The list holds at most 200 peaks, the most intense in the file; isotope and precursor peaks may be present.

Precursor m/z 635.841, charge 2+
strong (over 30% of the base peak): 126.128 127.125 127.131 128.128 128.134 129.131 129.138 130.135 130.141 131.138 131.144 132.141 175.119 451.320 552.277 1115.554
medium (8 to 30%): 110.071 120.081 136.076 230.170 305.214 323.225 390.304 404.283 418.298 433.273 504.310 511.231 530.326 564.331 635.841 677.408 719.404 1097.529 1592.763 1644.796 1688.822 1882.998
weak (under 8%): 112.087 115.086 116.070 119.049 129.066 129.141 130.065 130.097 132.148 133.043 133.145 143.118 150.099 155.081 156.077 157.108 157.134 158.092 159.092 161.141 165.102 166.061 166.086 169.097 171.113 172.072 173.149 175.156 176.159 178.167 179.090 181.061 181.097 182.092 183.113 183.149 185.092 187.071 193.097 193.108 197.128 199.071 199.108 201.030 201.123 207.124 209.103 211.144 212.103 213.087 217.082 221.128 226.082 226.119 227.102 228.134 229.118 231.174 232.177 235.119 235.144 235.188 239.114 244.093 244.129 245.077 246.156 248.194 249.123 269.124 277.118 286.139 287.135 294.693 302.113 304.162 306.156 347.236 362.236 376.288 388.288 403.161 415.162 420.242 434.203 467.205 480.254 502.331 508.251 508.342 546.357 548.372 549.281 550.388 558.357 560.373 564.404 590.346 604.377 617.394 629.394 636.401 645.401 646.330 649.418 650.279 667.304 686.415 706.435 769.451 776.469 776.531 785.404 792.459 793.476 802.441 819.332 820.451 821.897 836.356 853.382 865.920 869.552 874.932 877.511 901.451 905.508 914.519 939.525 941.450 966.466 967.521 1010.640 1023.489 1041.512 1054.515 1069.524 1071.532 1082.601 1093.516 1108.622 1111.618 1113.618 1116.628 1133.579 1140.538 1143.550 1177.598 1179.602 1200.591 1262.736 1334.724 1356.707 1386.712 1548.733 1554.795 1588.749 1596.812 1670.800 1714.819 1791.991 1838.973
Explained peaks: 175.119 (y1); 304.162 (y2); 552.277 (y4); 667.304 (y5); 853.382 (y6); 418.298 (b1); 604.377 (b2); 719.404 (b3); 820.451 (b4); 967.521 (b5); 157.108 (y1-H2O); 158.092 (y1-NH3); 287.135 (y2-NH3); 434.203 (y3-NH3); 650.279 (y5-NH3); 836.356 (y6-NH3); 802.441 (b4-H2O); 390.304 (a1); 792.459 (a4); 939.525 (a5); 635.841 (precursor++); 403.161 (int(WDT)); 112.087 (imm(R-NH3)); 120.081 (imm(F)); 159.092 (imm(W)); 305.214 (whole tag); 126.128 (tag reporter); 127.125 (tag reporter); 127.131 (tag reporter); 128.128 (tag reporter); 128.134 (tag reporter); 129.131 (tag reporter); 129.138 (tag reporter); 129.141 (tag reporter); 130.135 (tag reporter); 130.141 (tag reporter); 131.138 (tag reporter); 131.144 (tag reporter); 132.141 (tag reporter); 132.148 (tag reporter); 133.145 (tag reporter)
Best hit: (tmtpro)-LWDTFER (confidence 99%)
Elemental formula: C53[13C]7H88N12[15N]2O16
Calculated mass: 1269.6678 Da
Backbone bonds with an ion: 6 of 6
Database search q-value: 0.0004

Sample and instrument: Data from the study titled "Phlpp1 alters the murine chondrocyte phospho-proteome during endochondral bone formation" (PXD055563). Sample source (organism): Mus musculus. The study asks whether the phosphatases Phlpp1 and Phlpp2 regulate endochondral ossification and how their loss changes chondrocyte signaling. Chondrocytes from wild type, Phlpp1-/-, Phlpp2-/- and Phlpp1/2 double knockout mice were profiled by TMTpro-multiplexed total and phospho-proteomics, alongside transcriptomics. The sample: material: chondrocytes; extract: total protein (unenriched); fraction: 08. Digestion enzyme: trypsin. The spectra were recorded on Orbitrap Fusion Lumos.